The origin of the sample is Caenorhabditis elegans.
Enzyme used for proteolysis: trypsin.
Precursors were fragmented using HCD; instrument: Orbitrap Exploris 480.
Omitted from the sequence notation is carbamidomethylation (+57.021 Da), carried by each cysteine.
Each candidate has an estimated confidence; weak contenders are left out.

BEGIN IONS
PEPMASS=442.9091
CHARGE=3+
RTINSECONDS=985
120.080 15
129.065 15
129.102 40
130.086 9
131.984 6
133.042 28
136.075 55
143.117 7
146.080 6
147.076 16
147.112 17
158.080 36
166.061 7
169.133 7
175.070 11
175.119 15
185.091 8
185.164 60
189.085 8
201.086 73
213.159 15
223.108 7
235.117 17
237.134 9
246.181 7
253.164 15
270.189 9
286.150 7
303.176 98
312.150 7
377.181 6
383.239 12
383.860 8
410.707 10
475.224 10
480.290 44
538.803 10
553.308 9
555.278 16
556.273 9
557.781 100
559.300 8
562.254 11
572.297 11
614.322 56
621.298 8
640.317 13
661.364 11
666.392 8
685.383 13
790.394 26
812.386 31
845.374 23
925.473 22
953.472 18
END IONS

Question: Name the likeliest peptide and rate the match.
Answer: VLIRPADSGDQR
Probability: 0.99

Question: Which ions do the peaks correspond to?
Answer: 175.119 (y1), 185.164 (a2), 213.159 (b2), 286.150 (y2-NH3), 303.176 (y2), 475.224 (y4), 557.781 (y10++), 562.254 (y5), 614.322 (y11++), 845.374 (y8)

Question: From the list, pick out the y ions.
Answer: y1, y2, y4, y5, y8, y10 and y11.

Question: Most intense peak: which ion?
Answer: m/z 557.781, ion y10++, the last 10 residues (IRPADSGDQR), charge 2+.

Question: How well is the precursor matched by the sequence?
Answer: The computed m/z is 442.9090; the error is therefore +0.2 ppm.